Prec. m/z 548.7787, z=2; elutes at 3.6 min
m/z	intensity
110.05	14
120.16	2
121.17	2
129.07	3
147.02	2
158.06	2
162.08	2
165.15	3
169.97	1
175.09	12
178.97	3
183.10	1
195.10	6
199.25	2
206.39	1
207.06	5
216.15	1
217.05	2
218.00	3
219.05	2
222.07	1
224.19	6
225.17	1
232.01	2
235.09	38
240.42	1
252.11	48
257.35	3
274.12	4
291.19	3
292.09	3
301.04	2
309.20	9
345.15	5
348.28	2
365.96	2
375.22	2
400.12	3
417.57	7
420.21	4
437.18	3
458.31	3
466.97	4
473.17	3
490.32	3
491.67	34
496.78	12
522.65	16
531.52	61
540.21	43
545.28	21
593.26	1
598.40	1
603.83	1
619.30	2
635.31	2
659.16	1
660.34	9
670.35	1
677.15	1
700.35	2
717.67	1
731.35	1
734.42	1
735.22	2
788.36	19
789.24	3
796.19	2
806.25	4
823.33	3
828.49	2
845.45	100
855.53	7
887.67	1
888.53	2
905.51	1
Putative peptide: NHGQDSLAVR, high, 99%
Modified residues: none
Formula: C44H73N17O16
Theoretical neutral mass: 1095.5421 Da
Error: +0.7 ppm
Explained intensity: 66%
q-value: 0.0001
Neutral mass: 1095.543 Da
Explained peaks: 110.05 immonium H | 158.06 y1-NH3 | 175.09 y1 | 224.19 a2 | 235.09 b2-NH3 | 252.11 b2 | 274.12 y2 | 291.19 b3-H2O | 292.09 b3-NH3 | 309.20 b3 | 345.15 y3 | 420.21 b4-NH3 | 437.18 b4 | 458.31 y4 | 491.67 y9++ | 540.21 precursor-H2O++ | 545.28 y5 | 660.34 y6 | 788.36 y7 | 789.24 y7 isotope | 806.25 b8-NH3 | 823.33 b8 | 828.49 y8-NH3 | 845.45 y8

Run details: Enzyme used for proteolysis: trypsin. Spectra from Orbitrap Fusion Lumos. Expect fragment mass errors of up to 0.5 m/z.